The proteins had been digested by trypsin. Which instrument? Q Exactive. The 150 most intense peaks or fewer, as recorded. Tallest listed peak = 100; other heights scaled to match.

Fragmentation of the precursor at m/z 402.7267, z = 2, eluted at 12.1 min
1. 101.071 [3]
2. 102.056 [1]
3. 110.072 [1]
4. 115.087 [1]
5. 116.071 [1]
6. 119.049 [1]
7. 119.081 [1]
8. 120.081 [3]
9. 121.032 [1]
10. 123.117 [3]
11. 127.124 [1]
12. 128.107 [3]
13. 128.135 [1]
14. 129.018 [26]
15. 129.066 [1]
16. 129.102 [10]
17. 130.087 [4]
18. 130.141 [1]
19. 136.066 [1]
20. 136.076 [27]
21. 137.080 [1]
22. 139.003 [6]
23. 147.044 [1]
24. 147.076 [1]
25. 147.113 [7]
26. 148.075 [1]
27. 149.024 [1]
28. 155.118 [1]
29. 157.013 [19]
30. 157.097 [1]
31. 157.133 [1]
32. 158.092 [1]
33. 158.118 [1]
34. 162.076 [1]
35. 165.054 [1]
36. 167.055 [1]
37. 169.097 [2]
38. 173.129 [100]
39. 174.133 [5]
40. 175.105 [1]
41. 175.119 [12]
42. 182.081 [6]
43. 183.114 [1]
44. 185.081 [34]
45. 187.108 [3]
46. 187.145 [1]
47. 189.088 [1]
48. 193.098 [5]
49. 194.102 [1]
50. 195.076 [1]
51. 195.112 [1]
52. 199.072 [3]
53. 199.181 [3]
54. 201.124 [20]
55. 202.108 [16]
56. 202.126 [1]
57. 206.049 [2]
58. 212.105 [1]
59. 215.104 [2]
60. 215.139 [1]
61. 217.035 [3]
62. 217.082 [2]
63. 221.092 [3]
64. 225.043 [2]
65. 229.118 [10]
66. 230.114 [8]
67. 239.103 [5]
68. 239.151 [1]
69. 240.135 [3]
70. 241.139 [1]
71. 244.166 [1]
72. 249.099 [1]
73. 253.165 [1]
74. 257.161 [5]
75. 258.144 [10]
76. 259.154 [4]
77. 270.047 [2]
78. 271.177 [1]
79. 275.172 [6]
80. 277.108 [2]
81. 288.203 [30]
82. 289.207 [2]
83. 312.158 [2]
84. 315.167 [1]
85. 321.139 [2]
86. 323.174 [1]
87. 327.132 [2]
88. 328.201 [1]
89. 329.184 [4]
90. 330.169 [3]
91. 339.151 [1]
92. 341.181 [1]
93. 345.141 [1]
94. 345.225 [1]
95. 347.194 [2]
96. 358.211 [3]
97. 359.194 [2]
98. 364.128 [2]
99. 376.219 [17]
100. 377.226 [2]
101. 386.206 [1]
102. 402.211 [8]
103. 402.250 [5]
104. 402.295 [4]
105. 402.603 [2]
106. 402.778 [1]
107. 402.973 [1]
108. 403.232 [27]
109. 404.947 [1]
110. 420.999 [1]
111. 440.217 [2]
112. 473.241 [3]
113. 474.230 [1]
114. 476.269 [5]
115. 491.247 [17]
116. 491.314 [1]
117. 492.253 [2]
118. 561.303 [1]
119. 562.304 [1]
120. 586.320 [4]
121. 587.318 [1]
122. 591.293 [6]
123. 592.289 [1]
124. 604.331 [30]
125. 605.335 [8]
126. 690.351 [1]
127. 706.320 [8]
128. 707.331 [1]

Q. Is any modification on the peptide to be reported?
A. Negative.

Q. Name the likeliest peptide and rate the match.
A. SLIDTQK
Match probability: 99%

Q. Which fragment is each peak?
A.
- 173.129: a2
- 604.331: y5
- 201.124: b2
- 376.219: y3
- 491.247: y4
- 258.144: y2-NH3
- 229.118: int(ID)
- 129.102: y1-H2O
- 605.335: y5+i
- 230.114: int(TQ)
- 147.113: y1
- 275.172: y2
- 257.161: y2-H2O
- 174.133: a2+i
- 130.087: y1-NH3
- 586.320: y5-H2O
- 330.169: int(IDT)
- 199.072: int(DT-H2O)
- 101.071: immonium Q
- 358.211: y3-H2O
- 377.226: y3+i
- 359.194: y3-NH3
- 217.082: int(DT)
- 312.158: int(IDT-H2O)
- 327.132: int(DTQ-H2O)
- 492.253: y4+i
- 202.126: b2+i
- 587.318: y5-H2O+i
- 212.105: int(TQ-H2O)
- 183.114: b2-H2O
- 189.088: int(DT-CO)
- 345.141: int(DTQ)